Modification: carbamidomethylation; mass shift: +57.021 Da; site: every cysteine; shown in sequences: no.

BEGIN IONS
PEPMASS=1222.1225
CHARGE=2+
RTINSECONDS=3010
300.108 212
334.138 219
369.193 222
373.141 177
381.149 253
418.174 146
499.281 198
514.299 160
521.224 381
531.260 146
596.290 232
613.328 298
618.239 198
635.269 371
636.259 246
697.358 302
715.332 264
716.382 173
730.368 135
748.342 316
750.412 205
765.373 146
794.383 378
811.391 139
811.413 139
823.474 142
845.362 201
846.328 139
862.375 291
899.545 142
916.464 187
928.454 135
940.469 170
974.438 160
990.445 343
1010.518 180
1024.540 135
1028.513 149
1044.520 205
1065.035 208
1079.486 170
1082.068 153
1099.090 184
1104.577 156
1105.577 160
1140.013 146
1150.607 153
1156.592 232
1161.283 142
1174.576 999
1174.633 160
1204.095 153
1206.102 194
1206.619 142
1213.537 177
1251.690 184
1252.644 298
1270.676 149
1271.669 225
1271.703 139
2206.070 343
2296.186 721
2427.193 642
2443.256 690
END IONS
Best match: ALNSINTNSGALIALQNLNSTNAE
Match confidence: highly likely
Chemical formula: C101H171N31O39
Intensity explained: 36%
Measured neutral mass: 2442.230 Da
Fragment annotation:
499.28  b5
521.22  y5
613.33  b6
618.24  y6-NH3
635.27  y6
697.36  b7-NH3
748.34  y7
811.39  b8-NH3
845.36  y8-NH3
862.38  y8
990.45  y9
1156.59  b12
1174.58  y11
1251.69  b13-H2O
1252.64  b13-NH3
2296.19  b23

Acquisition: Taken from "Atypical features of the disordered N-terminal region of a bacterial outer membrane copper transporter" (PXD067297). Material from Caulobacter vibrioides NA1000 was analysed. The sample: strain: NA1000; medium: PYE. Protease for the digest: trypsin. The measurements were made on timsTOF Pro.